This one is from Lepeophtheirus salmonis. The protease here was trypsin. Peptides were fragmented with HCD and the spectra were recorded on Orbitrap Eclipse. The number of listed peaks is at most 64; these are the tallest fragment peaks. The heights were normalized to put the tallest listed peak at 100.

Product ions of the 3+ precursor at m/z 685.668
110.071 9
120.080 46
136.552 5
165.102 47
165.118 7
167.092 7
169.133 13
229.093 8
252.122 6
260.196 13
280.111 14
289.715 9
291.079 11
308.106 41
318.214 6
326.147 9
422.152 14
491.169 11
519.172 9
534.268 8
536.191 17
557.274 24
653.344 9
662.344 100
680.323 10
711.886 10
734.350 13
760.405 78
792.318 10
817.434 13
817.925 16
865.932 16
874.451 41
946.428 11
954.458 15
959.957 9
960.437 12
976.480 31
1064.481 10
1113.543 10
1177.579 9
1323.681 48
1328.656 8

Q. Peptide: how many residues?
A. 19 amino acid residues.

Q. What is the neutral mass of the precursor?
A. 2053.982 Da; that is (m/z − 1.00728) times 3.

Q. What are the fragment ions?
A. 260.196 (y2), 734.350 (y7), 976.480 (y10), 1113.543 (y11), 557.274 (y11²⁺), 1323.681 (y13), 662.344 (y13²⁺), 711.886 (y14²⁺), 760.405 (y15²⁺), 817.434 (y16²⁺), 874.451 (y17²⁺), 954.458 (y18²⁺), 308.106 (b2), 422.152 (b3), 536.191 (b4), 653.344 (y13-H2O²⁺), 865.932 (y17-NH3²⁺), 519.172 (b4-NH3), 946.428 (b18-NH3²⁺), 280.111 (a2), 229.093 (internal-NN), 326.147 (internal-NNP), 110.071 (imm. H), 120.080 (imm. F)

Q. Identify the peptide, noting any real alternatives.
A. FC[Carbamidomethyl]NNPVPLHGGKGC[Carbamidomethyl]AGEIK
Est. probability: 99%

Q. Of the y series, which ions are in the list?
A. y2, y7, y10, y11, y13, y14, y15, y16, y17 and y18.

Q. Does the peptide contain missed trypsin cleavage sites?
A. The number of missed sites is 1: after K12.

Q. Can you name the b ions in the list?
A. b2, b3 and b4.